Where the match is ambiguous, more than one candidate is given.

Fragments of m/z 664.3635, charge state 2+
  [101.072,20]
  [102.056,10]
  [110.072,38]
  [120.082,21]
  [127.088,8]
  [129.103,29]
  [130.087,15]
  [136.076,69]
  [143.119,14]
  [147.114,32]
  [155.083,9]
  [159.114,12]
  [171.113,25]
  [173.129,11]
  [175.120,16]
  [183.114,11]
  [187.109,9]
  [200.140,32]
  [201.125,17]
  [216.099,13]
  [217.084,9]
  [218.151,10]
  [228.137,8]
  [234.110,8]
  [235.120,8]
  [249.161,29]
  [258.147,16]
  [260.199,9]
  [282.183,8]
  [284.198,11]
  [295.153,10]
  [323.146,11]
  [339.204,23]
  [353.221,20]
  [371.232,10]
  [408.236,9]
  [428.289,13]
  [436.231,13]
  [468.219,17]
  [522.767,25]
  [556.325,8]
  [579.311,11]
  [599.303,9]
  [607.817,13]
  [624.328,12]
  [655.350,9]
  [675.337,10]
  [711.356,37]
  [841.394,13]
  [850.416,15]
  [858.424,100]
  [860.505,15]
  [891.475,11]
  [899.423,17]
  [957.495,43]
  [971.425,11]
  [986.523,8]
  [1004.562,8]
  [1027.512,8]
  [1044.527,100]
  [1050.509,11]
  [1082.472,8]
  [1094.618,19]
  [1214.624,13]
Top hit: LGISVFSRPHQS, probability 0.99
Mods: none; Theoretical neutral mass: 1326.7044 Da; Error: +6.0 ppm; Bond coverage: 9 of 11; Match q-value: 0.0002; Protein: Transmembrane protein 14C (LOC100630350, A0A9L0SDW9); Location: 160-171; Residues the ladder does not order: P9-H10, Q11-S12
Annotated peaks: 234.110 -> y2; 468.219 -> y4; 624.328 -> y5; 711.356 -> y6; 858.424 -> y7; 957.495 -> y8; 1044.527 -> y9; 522.767 -> y9++; 579.311 -> y10++; 1214.624 -> y11; 607.817 -> y11++; 171.113 -> b2; 284.198 -> b3; 371.232 -> b4; 860.505 -> b8; 1094.618 -> b10; 216.099 -> y2-H2O; 217.084 -> y2-NH3; 841.394 -> y7-NH3; 1027.512 -> y9-NH3; 599.303 -> y11-NH3++; 353.221 -> b4-H2O; 143.119 -> a2; 655.350 -> precursor-H2O++; 159.114 -> internal SV-CO; 173.129 -> internal IS-CO; 183.114 -> internal IS-H2O; 187.109 -> internal SV; 201.125 -> internal IS; 235.120 -> internal PH; 258.147 -> internal GIS; 101.072 -> Imm-Q; 110.072 -> Imm-H; 120.082 -> Imm-F

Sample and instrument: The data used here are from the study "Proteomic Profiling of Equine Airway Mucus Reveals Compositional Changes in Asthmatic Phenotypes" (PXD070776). Sample species: Equus caballus. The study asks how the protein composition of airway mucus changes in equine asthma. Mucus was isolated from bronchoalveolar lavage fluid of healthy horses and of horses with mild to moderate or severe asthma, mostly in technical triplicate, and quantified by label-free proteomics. Conditions of this sample: material: airway mucus from bronchoalveolar lavage fluid; extract: Alcian Blue precipitated mucus pellet, FASP tryptic digest. Proteolysis: trypsin. Which instrument and fragmentation? Q Exactive HF and HCD.